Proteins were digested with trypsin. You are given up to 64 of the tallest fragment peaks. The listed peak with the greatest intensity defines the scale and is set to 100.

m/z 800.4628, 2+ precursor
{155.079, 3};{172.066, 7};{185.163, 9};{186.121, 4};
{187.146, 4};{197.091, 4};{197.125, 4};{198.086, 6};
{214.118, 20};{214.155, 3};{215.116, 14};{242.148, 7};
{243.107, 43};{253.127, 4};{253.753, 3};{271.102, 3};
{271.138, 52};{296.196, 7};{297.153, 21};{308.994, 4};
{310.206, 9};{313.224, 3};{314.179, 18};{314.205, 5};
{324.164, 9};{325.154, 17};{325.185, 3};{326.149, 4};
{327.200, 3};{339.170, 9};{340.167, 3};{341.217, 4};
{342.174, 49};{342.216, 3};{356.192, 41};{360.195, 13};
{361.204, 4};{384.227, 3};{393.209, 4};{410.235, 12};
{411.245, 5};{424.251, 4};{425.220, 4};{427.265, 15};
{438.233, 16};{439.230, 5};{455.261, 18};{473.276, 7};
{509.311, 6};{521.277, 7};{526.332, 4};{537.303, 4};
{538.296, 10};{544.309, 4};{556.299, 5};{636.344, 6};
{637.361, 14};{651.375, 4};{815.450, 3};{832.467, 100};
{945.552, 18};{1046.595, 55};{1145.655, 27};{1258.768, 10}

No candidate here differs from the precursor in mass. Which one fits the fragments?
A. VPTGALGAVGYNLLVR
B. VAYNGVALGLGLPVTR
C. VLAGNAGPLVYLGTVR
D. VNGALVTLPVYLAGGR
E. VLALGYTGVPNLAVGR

D, peptide VNGALVTLPVYLAGGR. Number of matched b and y ions: 1 for A, 0 for B, 4 for C, 12 for D and 0 for E.

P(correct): 98%
Peaks accounted for: 360.195 [y4]; 473.276 [y5 +L]; 636.344 [y6 +Y]; 832.467 [y8 +PV]; 945.552 [y9 +L]; 1046.595 [y10 +T]; 1145.655 [y11 +V]; 1258.768 [y12 +L]; 214.118 [b2 +VN]; 271.138 [b3 +G]; 342.174 [b4 +A]; 455.261 [b5 +L]; 215.116 [y2-NH3]; 815.450 [y8-NH3]; 197.091 [b2-NH3]; 253.127 [b3-H2O]; 324.164 [b4-H2O]; 325.154 [b4-NH3]; 438.233 [b5-NH3]; 537.303 [b6-NH3]; 637.361 [b7-H2O]; 186.121 [a2]; 314.179 [a4]; 427.265 [a5]; 242.148 [internal-GAL]; 243.107 [internal-NGA]; 296.196 [internal-LVT-H2O]; 314.205 [internal-LVT]; 341.217 [internal-GALV]; 356.192 [internal-NGAL]; 544.309 [internal-PVYLA]